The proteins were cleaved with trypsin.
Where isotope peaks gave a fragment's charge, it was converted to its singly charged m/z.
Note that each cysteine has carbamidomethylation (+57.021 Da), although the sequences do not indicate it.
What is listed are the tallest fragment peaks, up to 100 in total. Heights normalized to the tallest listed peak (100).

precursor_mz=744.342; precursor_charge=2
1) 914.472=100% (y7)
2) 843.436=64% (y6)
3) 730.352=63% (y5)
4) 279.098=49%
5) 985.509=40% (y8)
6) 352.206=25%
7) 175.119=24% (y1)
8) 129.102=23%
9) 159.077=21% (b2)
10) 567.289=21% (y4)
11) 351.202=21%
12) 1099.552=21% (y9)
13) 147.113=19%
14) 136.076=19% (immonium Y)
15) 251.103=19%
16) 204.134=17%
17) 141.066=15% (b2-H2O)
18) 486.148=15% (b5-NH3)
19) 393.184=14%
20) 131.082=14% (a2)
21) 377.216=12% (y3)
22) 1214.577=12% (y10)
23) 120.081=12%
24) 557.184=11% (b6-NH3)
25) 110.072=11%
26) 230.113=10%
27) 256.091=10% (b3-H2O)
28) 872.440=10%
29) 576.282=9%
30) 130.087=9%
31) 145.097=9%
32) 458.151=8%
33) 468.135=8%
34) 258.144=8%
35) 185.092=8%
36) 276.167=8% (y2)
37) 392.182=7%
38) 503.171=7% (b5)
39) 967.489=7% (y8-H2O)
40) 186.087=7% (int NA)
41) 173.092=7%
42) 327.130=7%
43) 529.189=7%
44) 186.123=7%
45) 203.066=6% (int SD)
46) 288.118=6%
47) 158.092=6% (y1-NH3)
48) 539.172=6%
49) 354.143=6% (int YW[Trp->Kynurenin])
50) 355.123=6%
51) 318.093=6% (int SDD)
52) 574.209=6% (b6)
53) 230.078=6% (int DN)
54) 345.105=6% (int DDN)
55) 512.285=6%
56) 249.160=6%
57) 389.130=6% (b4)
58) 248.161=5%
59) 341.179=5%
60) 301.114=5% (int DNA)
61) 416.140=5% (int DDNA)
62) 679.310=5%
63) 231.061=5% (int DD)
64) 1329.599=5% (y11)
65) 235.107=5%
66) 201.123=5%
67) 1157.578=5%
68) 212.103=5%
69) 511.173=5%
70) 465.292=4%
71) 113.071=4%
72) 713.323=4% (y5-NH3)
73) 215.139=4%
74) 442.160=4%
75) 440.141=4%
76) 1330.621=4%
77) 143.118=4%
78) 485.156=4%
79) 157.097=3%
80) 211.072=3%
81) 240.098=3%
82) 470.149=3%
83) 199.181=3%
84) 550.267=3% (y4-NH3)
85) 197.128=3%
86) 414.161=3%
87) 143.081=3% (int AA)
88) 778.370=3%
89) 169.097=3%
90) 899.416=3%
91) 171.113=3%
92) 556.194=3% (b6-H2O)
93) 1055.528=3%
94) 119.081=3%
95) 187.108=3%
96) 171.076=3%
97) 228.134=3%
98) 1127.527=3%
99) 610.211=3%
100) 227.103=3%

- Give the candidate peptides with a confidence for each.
  * ASDDNAALYW[Trp->Kynurenin]TTR: probable, 90%

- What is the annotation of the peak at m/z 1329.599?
  For m/z 1329.599, the assignment is y11: the last 11 residues (DDNAALYWTTR), charge 1+.

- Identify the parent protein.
  ATPase WRNIP1 (LOC118273741, A0A9R0DB37, Spodoptera frugiperda), residues 379 to 391 (other genes whose proteins hold it: 1).

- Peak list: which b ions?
  b2, b4, b5 and b6.